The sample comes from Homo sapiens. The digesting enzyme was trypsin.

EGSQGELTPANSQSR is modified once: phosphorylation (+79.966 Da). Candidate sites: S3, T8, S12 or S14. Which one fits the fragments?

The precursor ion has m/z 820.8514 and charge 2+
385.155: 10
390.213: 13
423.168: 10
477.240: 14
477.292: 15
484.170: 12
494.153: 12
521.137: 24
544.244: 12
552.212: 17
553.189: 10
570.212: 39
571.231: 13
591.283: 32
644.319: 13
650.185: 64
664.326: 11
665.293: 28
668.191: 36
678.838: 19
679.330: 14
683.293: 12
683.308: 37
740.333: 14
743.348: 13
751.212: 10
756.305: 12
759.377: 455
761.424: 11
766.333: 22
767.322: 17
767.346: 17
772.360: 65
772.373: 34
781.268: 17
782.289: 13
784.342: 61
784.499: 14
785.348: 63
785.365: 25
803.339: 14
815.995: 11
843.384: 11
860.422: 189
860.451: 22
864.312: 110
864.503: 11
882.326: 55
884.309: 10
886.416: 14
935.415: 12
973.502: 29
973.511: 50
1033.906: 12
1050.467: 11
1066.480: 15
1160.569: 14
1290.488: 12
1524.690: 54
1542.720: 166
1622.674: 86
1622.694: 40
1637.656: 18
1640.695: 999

b6 at 668.191, y8 at 860.422 and y9 at 973.502: consistent with S3, not with T8. A modification at S3 accounts for y7 at 759.377, y8 at 860.422 and b8 at 882.326, whereas one at S12 does not. Localization to S3 is in line with y7 at 759.377, y8 at 860.422 and b8 at 882.326; localization to S14 is not. Site: S3. Peptide: EGS(+79.97)QGELTPANSQSR.

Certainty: almost certain
Peak labels: 1640.695 -> precursor, 759.377 -> y7, 860.422 -> y8, 864.312 -> b8-18, 650.185 -> b6-18, 784.342 -> b8-98, 882.326 -> b8, 570.212 -> b6-98, 668.191 -> b6, 591.283 -> y5, 973.502 -> y9, 521.137 -> b5-18, 678.838 -> y13-98^2, 781.268 -> b7, 1066.480 -> b11-98, 477.240 -> y4, 644.319 -> y12^2, 390.213 -> y3, 683.293 -> b7-98, 843.384 -> y8-17